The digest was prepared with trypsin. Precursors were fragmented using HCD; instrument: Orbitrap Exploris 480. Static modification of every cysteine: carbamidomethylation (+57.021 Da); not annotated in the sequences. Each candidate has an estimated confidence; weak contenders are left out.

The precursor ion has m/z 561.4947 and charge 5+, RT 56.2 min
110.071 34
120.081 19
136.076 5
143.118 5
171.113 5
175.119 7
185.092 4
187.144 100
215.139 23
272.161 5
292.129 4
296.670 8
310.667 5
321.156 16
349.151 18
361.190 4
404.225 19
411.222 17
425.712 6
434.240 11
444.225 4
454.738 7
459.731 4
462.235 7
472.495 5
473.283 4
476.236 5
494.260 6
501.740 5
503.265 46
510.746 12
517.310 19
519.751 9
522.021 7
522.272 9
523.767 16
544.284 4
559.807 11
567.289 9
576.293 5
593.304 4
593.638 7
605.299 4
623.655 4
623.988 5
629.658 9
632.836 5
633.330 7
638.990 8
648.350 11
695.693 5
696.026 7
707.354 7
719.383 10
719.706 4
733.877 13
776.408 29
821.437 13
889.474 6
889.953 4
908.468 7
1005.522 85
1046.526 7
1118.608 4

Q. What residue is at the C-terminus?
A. Residue: arginine (R).

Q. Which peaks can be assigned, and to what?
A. Imm-H at 110.071; Imm-F at 120.081; internal-LG-CO at 143.118; internal-LG at 171.113; y1 at 175.119; internal-LT-CO at 187.144; internal-LT at 215.139; b6++ at 310.667; b7++ at 361.190; y3 at 404.225; b8++ at 425.712; b9++ at 476.236; b10-H2O++ at 510.746; y4 at 517.310; b10++ at 519.751; b11-H2O++ at 567.289; b11++ at 576.293; b16+++ at 593.304; b16+++ isotope at 593.638; b12++ at 632.836; b17+++ at 638.990; y5 at 648.350; b19+++ at 695.693; b19+++ isotope at 696.026; y6 at 719.383; y7 at 776.408; b18-H2O++ at 1005.522

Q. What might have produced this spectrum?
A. GRPATHTETSILFHTQHLGAMLTQR
How sure: almost certain, 99%

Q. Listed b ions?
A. b6, b7, b8, b9, b10, b11, b12, b16, b17 and b19.